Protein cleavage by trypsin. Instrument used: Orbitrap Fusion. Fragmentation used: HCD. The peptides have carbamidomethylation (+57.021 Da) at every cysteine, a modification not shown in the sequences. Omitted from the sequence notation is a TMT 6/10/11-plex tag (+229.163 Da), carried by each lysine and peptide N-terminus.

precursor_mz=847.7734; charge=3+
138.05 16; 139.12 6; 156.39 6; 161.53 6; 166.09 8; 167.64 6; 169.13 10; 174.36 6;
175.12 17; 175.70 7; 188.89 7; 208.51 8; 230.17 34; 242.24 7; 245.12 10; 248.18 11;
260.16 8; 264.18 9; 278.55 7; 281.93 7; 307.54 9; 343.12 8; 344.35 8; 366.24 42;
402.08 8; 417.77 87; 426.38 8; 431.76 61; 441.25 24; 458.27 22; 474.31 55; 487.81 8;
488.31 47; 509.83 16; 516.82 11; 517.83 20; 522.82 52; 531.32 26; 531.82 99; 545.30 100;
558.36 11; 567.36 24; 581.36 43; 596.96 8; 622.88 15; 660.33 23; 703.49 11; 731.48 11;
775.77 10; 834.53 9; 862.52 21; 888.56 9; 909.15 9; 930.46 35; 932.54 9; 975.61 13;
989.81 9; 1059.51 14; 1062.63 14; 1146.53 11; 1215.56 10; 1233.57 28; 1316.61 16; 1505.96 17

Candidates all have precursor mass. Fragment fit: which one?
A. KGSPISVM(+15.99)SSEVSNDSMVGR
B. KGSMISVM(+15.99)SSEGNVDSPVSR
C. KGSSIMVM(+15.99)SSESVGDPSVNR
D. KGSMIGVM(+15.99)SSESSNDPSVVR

B, that is, KGSMISVM(+15.99)SSEGNVDSPVSR. Matches among the b and y ions: 3 for A, 17 for B, 10 for C and 8 for D.

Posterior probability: 99%
Explained peaks: 545.30 (y5) | 531.82 (b6++) | 431.76 (b4++) | 522.82 (b6-H2O++) | 488.31 (b5++) | 581.36 (b7++) | 366.24 (b3++) | 930.46 (y9) | 230.17 (whole tag) | 1233.57 (y12) | 441.25 (y4-NH3) | 660.33 (y6) | 458.27 (y4) | 862.52 (b4) | 175.12 (y1) | 1316.61 (y13-CH4SO) | 1059.51 (y10) | 1062.63 (b6) | 975.61 (b5) | 731.48 (b3) | 703.49 (a3) | 1146.53 (y11) | 245.12 (y2-NH3) | 1215.56 (y12-H2O) | 834.53 (a4)